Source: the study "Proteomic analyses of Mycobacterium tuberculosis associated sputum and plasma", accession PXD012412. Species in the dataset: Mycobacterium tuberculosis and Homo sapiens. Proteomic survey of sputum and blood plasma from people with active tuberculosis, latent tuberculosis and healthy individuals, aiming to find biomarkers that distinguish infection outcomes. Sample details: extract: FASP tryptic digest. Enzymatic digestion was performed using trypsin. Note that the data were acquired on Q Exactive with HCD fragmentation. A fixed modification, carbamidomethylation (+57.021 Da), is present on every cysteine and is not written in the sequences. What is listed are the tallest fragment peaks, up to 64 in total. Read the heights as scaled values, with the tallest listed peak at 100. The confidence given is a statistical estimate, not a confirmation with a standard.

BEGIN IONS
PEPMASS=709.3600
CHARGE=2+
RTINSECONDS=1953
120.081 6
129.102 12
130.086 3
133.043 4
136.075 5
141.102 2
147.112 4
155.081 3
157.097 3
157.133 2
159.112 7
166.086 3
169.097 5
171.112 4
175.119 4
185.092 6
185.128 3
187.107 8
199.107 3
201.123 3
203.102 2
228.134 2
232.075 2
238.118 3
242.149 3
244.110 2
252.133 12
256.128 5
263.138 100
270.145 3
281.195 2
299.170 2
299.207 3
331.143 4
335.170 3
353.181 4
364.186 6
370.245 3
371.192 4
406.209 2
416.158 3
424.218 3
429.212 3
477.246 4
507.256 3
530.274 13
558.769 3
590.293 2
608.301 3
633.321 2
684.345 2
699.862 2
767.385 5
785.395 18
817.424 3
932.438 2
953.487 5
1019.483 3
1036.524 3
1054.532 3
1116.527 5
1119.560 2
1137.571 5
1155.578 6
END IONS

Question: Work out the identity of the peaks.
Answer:
120.081 → immonium F
133.043 → immonium C(cam)
141.102 → int. PA-CO
155.081 → int. PG
166.086 → y1
169.097 → int. PA
171.112 → int. AV
185.092 → int. TT-H2O
199.107 → int. TP
203.102 → int. TT
232.075 → int. AC
238.118 → int. PGT-H2O
242.149 → int. AVA
252.133 → int. TPA-H2O
256.128 → int. PGT
263.138 → y2
270.145 → int. TPA
281.195 → b3-H2O
299.207 → b3
331.143 → int. VAC
353.181 → int. PGTP
364.186 → y3
370.245 → b4
371.192 → int. TPAT
416.158 → int. CPGT
424.218 → int. PGTPA
477.246 → b10 2+
530.274 → b5
633.321 → y6
684.345 → b7
767.385 → b8-H2O
785.395 → b8
953.487 → b10
1036.524 → b11-H2O
1054.532 → b11
1137.571 → b12-H2O
1155.578 → b12

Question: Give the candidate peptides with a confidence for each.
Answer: KAVACPGTPATTPF
Estimated probability: 99%
Could also be: none

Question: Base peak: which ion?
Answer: What appears at m/z 263.138 is y2, namely the last 2 residues (PF), charge 1+.